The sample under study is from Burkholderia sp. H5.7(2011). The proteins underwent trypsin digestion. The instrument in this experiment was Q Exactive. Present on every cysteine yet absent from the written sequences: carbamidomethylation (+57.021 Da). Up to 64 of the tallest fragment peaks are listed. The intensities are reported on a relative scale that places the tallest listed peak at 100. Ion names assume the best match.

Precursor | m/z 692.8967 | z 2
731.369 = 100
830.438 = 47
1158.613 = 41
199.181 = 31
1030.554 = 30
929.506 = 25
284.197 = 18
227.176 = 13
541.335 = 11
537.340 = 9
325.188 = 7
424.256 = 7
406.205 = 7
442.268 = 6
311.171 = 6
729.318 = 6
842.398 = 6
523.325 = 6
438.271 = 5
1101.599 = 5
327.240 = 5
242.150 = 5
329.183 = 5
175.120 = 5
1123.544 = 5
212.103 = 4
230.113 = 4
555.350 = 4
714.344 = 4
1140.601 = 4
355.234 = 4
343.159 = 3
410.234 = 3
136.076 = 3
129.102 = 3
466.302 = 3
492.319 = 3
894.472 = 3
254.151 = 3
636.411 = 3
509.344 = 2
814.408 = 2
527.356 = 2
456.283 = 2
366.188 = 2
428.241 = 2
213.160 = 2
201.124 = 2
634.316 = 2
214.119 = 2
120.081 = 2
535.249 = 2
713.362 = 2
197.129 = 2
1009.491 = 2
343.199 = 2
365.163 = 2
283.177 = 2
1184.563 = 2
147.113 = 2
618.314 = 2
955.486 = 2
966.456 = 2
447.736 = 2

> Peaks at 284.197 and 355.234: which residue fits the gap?
Difference 71.037, in line with alanine (A) (residue mass 71.037).

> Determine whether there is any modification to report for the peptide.
No, nothing to report.

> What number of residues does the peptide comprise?
Its length is 14 residues.

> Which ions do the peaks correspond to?
- 731.369: y7
- 830.438: y8
- 1158.613: y12
- 199.181: a2
- 1030.554: y10
- 929.506: y9
- 284.197: b3
- 227.176: b2
- 537.340: b6-H2O
- 406.205: y4
- 438.271: b5-H2O
- 1101.599: y11
- 327.240: a4
- 242.150: internal-LGA
- 329.183: internal-GATV
- 175.120: y1
- 212.103: internal-GAT-H2O
- 230.113: internal-GAT
- 555.350: b6
- 714.344: y7-NH3
- 1140.601: y12-H2O
- 355.234: b4
- 636.411: b7-H2O
- 527.356: a6
- 456.283: b5
- 366.188: y7 2+
- 201.124: internal-TV
- 634.316: y6
- 535.249: y5
- 713.362: y7-H2O
- 197.129: internal-VP
- 343.199: internal-LGAT

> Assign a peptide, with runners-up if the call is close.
{"LLGATVVPVESGSR": "confident"}
Likely interfering peptide: DAEREQILNDYLERGEK, charge 3, m/z 693.35; its peaks: y1 147.113, b6 729.318, b7 842.398, y7 894.472, b8 955.486, y8 1009.491, y9 1123.544, b10 1184.563